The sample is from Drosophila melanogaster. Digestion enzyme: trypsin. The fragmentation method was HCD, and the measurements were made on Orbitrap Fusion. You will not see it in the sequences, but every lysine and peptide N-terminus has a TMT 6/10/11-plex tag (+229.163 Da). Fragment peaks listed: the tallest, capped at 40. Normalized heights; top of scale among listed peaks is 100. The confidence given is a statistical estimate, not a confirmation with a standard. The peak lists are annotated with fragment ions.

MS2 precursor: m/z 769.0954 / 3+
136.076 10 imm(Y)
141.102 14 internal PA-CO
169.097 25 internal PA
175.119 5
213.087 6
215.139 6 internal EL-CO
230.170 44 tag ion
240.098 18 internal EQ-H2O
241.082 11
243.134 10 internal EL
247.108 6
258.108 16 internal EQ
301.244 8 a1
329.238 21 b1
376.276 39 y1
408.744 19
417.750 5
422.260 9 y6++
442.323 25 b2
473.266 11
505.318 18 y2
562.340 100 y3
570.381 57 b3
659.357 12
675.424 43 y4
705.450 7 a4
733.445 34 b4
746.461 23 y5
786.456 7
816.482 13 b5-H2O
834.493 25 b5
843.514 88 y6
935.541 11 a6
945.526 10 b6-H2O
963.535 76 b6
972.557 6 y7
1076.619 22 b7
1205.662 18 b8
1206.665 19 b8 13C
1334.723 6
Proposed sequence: VLQYTELEQEPALGEK
Estimated confidence: 99%
Other contenders: none
Error: +1.1 ppm | Intensity explained: 90% | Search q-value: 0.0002 | Stretches of unproven order: none